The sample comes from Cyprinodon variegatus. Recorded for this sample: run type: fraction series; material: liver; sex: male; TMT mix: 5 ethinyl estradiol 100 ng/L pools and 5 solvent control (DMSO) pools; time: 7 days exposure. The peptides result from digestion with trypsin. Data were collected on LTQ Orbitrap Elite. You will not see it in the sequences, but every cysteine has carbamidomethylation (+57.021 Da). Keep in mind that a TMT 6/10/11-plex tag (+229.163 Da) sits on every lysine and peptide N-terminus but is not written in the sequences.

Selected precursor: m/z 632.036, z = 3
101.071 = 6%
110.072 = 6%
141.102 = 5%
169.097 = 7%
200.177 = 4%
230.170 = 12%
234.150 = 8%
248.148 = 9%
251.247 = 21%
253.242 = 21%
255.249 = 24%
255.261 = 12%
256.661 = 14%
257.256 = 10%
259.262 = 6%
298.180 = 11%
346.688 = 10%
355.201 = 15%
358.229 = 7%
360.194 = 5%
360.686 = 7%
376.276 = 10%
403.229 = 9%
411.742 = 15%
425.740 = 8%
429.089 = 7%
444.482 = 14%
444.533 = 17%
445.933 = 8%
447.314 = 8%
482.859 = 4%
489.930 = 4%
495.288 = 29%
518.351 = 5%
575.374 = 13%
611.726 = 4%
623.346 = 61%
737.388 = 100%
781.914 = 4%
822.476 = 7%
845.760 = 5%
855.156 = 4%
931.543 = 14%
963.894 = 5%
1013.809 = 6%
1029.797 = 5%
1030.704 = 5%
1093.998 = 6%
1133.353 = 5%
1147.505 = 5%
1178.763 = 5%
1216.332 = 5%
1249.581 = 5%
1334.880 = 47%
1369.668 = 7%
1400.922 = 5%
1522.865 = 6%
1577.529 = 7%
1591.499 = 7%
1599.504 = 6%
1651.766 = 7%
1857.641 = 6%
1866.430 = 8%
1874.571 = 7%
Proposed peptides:
1. GAHQNIIPASTGAAK, 99%
PTMs: only the fixed ones; Matched intensity: 41%; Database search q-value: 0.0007; Precursor neutral mass: 1893.086 Da
Marked peaks:
376.28 → y1
447.31 → y2
518.35 → y3
575.37 → y4
931.54 → y8
358.23 → b2
495.29 → b3
248.15 → b3 2+
623.35 → b4
737.39 → b5
425.74 → b6 2+
360.19 → b5-H2O 2+
360.69 → b5-NH3 2+
101.07 → Imm-Q
110.07 → Imm-H
230.17 → cleaved tag